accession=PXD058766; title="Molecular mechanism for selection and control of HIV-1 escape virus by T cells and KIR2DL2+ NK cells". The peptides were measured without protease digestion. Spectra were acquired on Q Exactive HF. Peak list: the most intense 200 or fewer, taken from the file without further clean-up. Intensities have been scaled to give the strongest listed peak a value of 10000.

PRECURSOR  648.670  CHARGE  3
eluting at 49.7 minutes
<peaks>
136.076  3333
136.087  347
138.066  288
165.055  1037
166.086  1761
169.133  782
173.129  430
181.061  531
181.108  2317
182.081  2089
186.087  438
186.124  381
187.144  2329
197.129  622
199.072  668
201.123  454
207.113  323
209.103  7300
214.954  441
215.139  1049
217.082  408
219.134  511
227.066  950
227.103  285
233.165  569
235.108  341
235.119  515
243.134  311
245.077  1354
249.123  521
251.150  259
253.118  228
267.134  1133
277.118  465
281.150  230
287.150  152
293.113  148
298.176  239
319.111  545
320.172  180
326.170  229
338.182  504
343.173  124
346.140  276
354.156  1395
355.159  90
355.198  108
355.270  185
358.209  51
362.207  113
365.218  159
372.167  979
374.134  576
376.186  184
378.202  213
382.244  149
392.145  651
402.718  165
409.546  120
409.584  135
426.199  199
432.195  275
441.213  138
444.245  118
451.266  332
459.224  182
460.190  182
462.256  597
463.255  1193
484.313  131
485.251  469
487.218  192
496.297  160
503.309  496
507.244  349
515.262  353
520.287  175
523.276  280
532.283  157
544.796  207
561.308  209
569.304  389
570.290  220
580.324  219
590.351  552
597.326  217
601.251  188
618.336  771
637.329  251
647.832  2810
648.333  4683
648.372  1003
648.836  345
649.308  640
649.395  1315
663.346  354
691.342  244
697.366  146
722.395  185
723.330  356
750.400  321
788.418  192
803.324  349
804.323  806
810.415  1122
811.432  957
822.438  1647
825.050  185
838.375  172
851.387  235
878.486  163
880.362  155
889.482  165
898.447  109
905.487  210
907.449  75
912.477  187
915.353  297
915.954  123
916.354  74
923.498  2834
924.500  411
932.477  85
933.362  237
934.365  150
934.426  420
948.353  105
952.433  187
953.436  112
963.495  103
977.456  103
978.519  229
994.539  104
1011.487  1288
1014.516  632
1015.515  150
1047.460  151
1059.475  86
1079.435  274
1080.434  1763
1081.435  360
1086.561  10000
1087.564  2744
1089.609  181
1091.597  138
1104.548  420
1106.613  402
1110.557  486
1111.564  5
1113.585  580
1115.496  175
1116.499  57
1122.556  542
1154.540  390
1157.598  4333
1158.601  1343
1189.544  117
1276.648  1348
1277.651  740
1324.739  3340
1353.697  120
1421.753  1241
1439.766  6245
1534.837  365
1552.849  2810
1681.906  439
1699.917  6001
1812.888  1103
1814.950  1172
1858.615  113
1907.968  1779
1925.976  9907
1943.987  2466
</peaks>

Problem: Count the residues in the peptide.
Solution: It contains 16 residues.

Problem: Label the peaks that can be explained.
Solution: 219.134 (y2+); 462.256 (y4+); 590.351 (y5+); 822.438 (y7+); 1324.739 (y11+); 1439.766 (y12+); 1552.849 (y13+); 1699.917 (y14+); 1814.950 (y15+); 245.077 (b2+); 392.145 (b3+); 1122.556 (b9+); 1812.888 (b15+); 201.123 (y2-H2O+); 444.245 (y4-H2O+); 402.718 (y7-H2O++); 1421.753 (y12-H2O+); 1534.837 (y13-H2O+); 1681.906 (y14-H2O+); 227.066 (b2-H2O+); 374.134 (b3-H2O+); 487.218 (b4-H2O+); 1104.548 (b9-H2O+); 217.082 (a2+); 1943.987 (precursor+); 343.173 (int(DAR)); 376.186 (int(DFL)); 503.309 (int(ARFK))

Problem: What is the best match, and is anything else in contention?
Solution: EDFLDARFKTMKKDSL 99%
Probable second peptide in the scan: HAYIFRPEVY (2+, m/z 647.83): 182.081 (y1+); 209.103 (b2+); 281.150 (y2+); 372.167 (b3+); 485.251 (b4+); 507.244 (y4+); 663.346 (y5+); 788.418 (b6+); 810.415 (y6+); 923.498 (y7+); 1014.516 (b8+); 1086.561 (y8+); 1113.585 (b9+); 1157.598 (y9+)